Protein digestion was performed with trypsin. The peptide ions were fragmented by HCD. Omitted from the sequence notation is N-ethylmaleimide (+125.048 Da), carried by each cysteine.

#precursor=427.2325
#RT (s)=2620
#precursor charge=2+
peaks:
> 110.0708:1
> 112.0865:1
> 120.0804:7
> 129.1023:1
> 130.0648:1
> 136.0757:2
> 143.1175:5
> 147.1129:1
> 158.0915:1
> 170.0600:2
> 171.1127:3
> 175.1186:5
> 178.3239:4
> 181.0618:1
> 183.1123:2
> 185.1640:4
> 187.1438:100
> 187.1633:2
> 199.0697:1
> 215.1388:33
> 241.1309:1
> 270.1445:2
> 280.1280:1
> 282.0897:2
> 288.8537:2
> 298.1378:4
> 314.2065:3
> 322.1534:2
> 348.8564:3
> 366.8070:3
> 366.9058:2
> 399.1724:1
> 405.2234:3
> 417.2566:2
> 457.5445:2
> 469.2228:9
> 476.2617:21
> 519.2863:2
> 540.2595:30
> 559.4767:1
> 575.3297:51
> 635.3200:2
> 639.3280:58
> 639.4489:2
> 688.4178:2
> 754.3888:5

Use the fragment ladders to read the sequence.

Since the precursor at m/z 427.2325 has charge 2+, its neutral mass is 852.450 Da.

For the y series, read from the C-terminus and start from water plus a proton (19.018):
y1 175.1186: +156.1008 = R
y2 322.1534: +147.0348 = M(+15.99)
y3 469.2228: +147.0694 = F
y4 540.2595: +71.0367 = A
y5 639.3280: +99.0685 = V
From the end of the y ladder to the whole peptide (MH+): 214.13 = a gap consistent with L/I + T

The b ladder begins at 1.007 (a proton) and is read from the N-terminus:
b2 215.1388: +214.1315 = a gap consistent with L/I + T
b3 314.2065: +99.0677 = V

What the steps support is [214.1315 Da]VAFM[+15.9949]R; they leave the rest open.

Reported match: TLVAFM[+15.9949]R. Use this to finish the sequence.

- TL: calculated 214.132, observed 214.1315
The peptide's calculated mass is 852.453 Da.

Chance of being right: 0.99
Ions assigned: 112.0865: imm(R-NH3) | 120.0804: imm(F) | 143.1175: int(VA-CO) | 158.0915: y1-NH3 | 171.1127: int(VA) | 175.1186: y1 | 187.1438: a2 | 215.1388: b2 | 314.2065: b3 | 322.1534: y2 | 405.2234: y3-CH4SO | 469.2228: y3 | 476.2617: y4-CH4SO | 540.2595: y4 | 575.3297: y5-CH4SO | 639.3280: y5 | 688.4178: y6-CH4SO